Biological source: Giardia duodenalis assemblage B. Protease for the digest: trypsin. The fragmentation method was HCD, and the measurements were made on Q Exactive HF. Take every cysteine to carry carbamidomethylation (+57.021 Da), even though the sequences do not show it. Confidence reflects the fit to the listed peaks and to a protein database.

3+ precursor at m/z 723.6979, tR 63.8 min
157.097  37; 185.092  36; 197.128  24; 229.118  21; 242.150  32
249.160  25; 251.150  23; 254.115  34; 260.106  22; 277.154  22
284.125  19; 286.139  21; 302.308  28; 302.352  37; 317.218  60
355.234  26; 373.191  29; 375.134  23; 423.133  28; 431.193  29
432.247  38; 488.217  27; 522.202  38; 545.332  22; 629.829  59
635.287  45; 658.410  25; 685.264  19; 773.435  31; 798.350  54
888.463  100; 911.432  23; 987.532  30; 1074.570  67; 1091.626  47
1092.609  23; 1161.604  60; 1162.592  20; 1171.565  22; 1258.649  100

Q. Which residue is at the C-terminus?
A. Residue: lysine (K).

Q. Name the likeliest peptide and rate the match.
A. FDCVIYIPSSVDDLIDGLK
Match confidence: 99%

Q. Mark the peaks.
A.
| m/z | ion |
|---|---|
| 157.097 | internal-PS-CO |
| 185.092 | internal-PS |
| 229.118 | internal-DL |
| 249.160 | internal-IY-CO |
| 260.106 | internal-CV |
| 277.154 | internal-IY |
| 286.139 | internal-IDG |
| 317.218 | y3 |
| 373.191 | internal-CVI |
| 375.134 | internal-DCV |
| 423.133 | b3 |
| 432.247 | y4 |
| 488.217 | internal-DCVI |
| 522.202 | b4 |
| 545.332 | y5 |
| 629.829 | y12(2+) |
| 635.287 | b5 |
| 658.410 | y6 |
| 773.435 | y7 |
| 798.350 | b6 |
| 888.463 | y8 |
| 911.432 | b7 |
| 987.532 | y9 |
| 1074.570 | y10 |
| 1161.604 | y11 |
| 1258.649 | y12 |